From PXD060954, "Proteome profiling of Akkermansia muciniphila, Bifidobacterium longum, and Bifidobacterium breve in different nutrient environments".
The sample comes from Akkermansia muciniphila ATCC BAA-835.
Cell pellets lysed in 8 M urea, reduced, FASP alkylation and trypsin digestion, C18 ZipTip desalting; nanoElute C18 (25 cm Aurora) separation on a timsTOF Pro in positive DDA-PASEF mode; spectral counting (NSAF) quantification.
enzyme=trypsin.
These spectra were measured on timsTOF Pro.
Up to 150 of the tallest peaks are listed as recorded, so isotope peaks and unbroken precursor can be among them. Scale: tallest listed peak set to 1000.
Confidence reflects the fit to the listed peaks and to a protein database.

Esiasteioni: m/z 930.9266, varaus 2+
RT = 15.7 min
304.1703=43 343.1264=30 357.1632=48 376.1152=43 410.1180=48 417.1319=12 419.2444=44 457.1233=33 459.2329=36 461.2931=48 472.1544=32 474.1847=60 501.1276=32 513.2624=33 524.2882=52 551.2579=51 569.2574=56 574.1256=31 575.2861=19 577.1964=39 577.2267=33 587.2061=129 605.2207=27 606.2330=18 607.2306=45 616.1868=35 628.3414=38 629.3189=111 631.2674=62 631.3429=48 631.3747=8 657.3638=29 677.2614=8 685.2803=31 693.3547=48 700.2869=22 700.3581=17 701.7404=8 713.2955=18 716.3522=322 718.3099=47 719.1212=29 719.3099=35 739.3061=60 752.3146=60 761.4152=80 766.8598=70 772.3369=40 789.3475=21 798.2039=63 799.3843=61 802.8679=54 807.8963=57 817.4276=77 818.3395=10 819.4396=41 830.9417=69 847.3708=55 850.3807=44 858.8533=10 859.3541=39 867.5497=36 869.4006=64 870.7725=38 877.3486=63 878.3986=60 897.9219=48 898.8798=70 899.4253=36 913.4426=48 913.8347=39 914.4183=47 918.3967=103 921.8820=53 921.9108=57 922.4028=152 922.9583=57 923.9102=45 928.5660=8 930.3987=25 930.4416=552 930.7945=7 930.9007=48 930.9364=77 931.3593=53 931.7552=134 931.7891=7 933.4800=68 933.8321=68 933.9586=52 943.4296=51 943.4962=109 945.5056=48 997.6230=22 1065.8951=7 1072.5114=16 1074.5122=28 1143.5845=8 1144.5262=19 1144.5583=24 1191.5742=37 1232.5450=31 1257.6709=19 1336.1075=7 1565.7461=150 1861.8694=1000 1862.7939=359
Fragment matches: b3 (376.1152); a6 (577.2267); b6-H2O (587.2061); b6 (605.2207); y5 (629.3189); b7-H2O (700.2869); y6 (716.3522); b7 (718.3099); b7 iso1 (719.3099); b8 (789.3475); y15-NH3++ (799.3843); y15++ (807.8963); b9 (918.3967); prec-H2O++ (921.9108); prec-NH3++ (922.4028); prec++ (930.9364); y8 (943.4962); y9 (1072.5114); b12 (1232.5450)
Best candidate: DMETGAIAEQVSPEEVR
Est. probability: 90%
Theoretical neutral mass: 1859.8571 Da
Intensity explained: 21%
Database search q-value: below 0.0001
Protein match: Cation diffusion facilitator family transporter (Amuc_0710, B2UQ12)
Position in protein: 382-398
Protein's organism: Akkermansia muciniphila
Residues the ladder does not order: D1-M2, T4-A6, Q10-V11, P13-R17